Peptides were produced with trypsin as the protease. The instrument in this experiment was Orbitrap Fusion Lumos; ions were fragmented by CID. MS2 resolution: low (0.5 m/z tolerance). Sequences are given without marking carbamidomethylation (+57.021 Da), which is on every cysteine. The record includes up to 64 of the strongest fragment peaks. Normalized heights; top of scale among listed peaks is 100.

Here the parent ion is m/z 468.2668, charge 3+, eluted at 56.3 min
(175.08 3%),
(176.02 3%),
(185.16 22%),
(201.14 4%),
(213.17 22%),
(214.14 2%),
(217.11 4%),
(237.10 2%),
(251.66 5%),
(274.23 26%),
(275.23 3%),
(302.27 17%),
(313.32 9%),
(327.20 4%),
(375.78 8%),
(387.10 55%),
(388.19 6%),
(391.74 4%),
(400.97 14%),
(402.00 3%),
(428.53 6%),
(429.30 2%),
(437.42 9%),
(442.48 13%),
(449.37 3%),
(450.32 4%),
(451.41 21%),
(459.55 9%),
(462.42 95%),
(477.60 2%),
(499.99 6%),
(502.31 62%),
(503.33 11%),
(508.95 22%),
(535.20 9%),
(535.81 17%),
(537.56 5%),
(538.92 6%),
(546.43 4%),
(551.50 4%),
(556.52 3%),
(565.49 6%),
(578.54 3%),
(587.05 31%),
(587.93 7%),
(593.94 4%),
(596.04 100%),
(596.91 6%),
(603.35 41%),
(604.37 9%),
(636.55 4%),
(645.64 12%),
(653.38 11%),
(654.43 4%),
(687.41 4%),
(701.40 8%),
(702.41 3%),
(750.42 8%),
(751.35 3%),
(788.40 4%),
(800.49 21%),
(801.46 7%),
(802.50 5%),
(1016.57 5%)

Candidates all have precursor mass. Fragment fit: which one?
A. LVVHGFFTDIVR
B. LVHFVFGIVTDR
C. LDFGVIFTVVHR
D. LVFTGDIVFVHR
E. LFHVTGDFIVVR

It's A: LVVHGFFTDIVR. Matched fragment ions of the b and y series: 23 for A, 9 for B, 4 for C, 4 for D and 6 for E.

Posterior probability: 0.99
Peak labels: 175.08 (y1) | 185.16 (a2) | 213.17 (b2) | 251.66 (y4^2+) | 274.23 (y2) | 302.27 (y5^2+) | 327.20 (b6^2+) | 375.78 (y6^2+) | 387.10 (y3) | 388.19 (y3 iso1) | 400.97 (b7^2+) | 442.48 (b8-H2O^2+) | 451.41 (b8^2+) | 462.42 (precursor-H2O^3+) | 502.31 (y4) | 503.33 (y4 iso1) | 508.95 (b9^2+) | 546.43 (y9^2+) | 565.49 (b10^2+) | 587.05 (y10-H2O^2+) | 596.04 (y10^2+) | 603.35 (y5) | 604.37 (y5 iso1) | 645.64 (y11^2+) | 653.38 (b6) | 654.43 (b6 iso1) | 750.42 (y6) | 751.35 (y6 iso1) | 800.49 (b7) | 801.46 (b7 iso1) | 1016.57 (b9)